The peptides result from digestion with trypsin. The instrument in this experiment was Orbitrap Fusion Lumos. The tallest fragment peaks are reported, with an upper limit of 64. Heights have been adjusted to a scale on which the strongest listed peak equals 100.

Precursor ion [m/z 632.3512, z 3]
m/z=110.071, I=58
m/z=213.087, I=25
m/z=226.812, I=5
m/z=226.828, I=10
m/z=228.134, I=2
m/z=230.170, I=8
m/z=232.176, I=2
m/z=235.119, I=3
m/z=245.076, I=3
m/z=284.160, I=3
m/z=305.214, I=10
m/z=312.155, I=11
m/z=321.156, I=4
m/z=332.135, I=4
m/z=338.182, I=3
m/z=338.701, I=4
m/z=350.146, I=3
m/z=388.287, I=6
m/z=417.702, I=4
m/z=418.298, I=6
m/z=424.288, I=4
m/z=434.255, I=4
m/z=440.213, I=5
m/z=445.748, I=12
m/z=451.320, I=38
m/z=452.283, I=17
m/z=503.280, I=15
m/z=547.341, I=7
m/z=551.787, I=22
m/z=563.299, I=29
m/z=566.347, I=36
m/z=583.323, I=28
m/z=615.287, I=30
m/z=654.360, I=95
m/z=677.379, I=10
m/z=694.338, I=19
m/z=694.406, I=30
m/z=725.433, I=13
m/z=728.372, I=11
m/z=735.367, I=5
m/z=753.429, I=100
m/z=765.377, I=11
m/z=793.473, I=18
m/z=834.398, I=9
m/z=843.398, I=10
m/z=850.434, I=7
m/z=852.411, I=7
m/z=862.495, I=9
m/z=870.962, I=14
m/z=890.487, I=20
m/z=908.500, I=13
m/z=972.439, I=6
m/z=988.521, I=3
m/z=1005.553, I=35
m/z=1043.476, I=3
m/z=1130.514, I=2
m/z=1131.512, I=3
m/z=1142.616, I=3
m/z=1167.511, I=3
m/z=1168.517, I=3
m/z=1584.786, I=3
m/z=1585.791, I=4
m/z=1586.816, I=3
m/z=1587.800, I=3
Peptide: [TMTpro]-FMAVHPDVQDK[TMTpro] (99%)
Monoisotopic mass: 1894.0268 Da
Precursor mass error: +2.6 ppm
Cleavages seen: 10 of 10
Residues the ladder does not order: none
Labelled peaks: 451.32: y1 | 566.35: y2 | 694.41: y3 | 793.47: y4 | 908.50: y5 | 1005.55: y6 | 503.28: y6^2 | 1142.62: y7 | 452.28: b1 | 583.32: b2 | 654.36: b3 | 753.43: b4 | 890.49: b5 | 445.75: b5^2 | 551.79: b7^2 | 677.38: y3-NH3 | 338.70: y3-H2O^2 | 988.52: y6-NH3 | 563.30: y7-NH3^2 | 424.29: a1 | 725.43: a4 | 862.50: a5 | 213.09: internal PD | 228.13: internal VQ | 235.12: internal HP | 312.16: internal PDV | 350.15: internal HPD | 440.21: internal PDVQ | 110.07: imm H | 305.21: whole tag
Probably co-isolated: [TMTpro]-EEMASAEDLGGYYR/3 at m/z 632.30, with 338.18: y2 | 615.29: y5 | 694.34: b3 | 728.37: y6 | 765.38: b4 | 843.40: y7 | 852.41: b5 | 972.44: y8 | 1043.48: y9 | 1130.51: y10 | 1167.51: b8